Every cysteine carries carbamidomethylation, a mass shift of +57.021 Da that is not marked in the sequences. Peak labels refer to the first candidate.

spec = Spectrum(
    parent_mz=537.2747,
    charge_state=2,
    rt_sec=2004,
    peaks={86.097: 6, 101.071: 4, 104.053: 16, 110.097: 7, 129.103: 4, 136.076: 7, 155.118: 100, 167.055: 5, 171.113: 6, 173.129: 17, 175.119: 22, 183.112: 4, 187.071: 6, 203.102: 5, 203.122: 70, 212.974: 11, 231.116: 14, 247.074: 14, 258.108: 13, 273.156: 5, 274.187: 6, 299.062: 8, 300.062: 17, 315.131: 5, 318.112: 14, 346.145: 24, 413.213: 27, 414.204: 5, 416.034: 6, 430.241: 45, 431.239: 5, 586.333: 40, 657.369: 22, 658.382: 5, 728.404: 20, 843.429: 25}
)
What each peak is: 175.12 -> y1 +R | 430.24 -> y4 +PTG | 586.33 -> y6 +GV | 657.37 -> y7 +A | 728.40 -> y8 +A | 843.43 -> y9 +D | 231.12 -> b2 +VM | 346.15 -> b3 +D | 413.21 -> y4-17 | 203.12 -> a2 | 187.07 -> DA internal | 247.07 -> MD internal | 258.11 -> DAA internal | 315.13 -> DAAG internal | 318.11 -> MDA internal | 104.05 -> imm M
Match: VMDAAGVPTGR
Assignment confidence: secure
PTMs: none
Molecular formula: C44H76N14O15S
Monoisotopic mass: 1072.5335 Da
Explained intensity: 62%
Protein: Phosphoribosylamine--glycine ligase (purD, A0AAJ5VC76)
Order not shown by the fragments: V1-M2, G6-V7, P8-G10

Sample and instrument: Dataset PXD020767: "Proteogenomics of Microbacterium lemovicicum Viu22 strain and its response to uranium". The sample is from Microbacterium sp. LEw-1055. The proteins underwent trypsin digestion. Acquired on Q Exactive HF.